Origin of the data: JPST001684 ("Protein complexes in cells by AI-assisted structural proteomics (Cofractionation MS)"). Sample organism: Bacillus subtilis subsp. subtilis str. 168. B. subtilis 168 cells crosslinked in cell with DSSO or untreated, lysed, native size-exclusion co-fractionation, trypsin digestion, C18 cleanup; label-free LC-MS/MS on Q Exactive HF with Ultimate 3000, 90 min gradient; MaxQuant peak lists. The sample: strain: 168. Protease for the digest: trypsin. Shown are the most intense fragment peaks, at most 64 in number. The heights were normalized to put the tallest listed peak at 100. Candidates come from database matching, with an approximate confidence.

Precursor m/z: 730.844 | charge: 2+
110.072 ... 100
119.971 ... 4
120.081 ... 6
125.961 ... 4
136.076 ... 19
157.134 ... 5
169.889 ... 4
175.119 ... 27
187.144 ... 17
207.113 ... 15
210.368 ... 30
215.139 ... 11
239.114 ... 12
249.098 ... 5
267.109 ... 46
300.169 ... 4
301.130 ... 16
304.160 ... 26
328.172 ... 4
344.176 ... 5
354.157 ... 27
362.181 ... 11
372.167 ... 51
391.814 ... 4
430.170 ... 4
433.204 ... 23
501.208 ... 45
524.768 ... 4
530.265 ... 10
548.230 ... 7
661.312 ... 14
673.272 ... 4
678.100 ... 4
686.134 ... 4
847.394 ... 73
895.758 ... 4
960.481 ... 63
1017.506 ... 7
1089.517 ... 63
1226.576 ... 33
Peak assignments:
| m/z | ion |
|---|---|
| 175.119 | y1+ +R |
| 304.160 | y2+ +E |
| 433.204 | y3+ +E |
| 548.230 | y4+ +D |
| 661.312 | y5+ +L |
| 847.394 | y6+ +W |
| 960.481 | y7+ +I |
| 1089.517 | y8+ +E |
| 1226.576 | y9+ +H |
| 372.167 | b3+ +AYH |
| 501.208 | b4+ +E |
| 354.157 | b3-H2O+ |
| 207.113 | a2+ |
| 344.176 | a3+ |
| 239.114 | internal HE-CO |
| 249.098 | internal HE-H2O |
| 267.109 | internal HE |
| 300.169 | internal IW |
| 301.130 | internal YH |
| 430.170 | internal YHE |
| 110.072 | Imm-H |
| 136.076 | Imm-Y |
Sequence: AYHEIWLDEER
Conf.: 99%
Modifications: none
Calculated mass: 1459.6732 Da
Intensity explained: 83%
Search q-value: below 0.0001
From protein: Sulfite reductase [NADPH] hemoprotein beta-component (cysI, O32213)
Position in protein: 184-194
Precursor neutral mass: 1459.673 Da
Order not shown by the fragments: A1-Y2